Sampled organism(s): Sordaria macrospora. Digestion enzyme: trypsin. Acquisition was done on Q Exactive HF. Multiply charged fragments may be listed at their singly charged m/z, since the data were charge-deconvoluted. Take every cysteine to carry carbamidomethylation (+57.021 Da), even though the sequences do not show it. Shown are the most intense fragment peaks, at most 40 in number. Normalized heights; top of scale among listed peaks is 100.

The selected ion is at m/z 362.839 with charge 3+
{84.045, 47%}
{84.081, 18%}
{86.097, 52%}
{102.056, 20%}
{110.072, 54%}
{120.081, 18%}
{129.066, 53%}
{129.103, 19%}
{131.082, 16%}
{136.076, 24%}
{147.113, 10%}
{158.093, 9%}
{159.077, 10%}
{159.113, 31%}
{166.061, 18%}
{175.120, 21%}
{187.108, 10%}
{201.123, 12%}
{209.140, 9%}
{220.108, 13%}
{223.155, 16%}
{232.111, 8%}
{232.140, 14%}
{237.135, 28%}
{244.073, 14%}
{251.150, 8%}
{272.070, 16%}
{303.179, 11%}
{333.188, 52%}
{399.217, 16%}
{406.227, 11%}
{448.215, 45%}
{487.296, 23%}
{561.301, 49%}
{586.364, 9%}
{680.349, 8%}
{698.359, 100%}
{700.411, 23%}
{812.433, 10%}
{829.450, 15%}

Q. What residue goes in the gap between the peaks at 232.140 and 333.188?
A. The residue matching the gap of 101.048 is threonine (T), residue mass 101.048.

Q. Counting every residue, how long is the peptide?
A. Residues: 9.

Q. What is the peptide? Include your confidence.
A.
- ECVHIDTGR, 99%

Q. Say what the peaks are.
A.
y6+: 698.359
H immonium: 110.072
y3+: 333.188
L/I immonium: 86.097
y5+: 561.301
E-H2O immonium: 84.045
y4+: 448.215
int VH: 237.135
y1+: 175.120
a1+: 102.056
int HI-CO: 223.155
int TG-CO: 131.082
b2-H2O+: 272.070
y7++: 399.217
y2+: 232.140
int TG: 159.077
y1-NH3+: 158.093
int VH-CO: 209.140
y6-H2O+: 680.349
int HI: 251.150

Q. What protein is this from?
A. Protein kinase domain-containing protein (SMACR_08748, A0A8S9A1P5), residues 32 to 40.

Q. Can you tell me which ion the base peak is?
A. The ion observed at m/z 698.359 is y6+. It represents the last 6 residues (HIDTGR), charge 1+.

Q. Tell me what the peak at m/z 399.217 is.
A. m/z 399.217 represents y7++, namely the last 7 residues (VHIDTGR), charge 2+.

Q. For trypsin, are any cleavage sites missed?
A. Missed cleavages: none.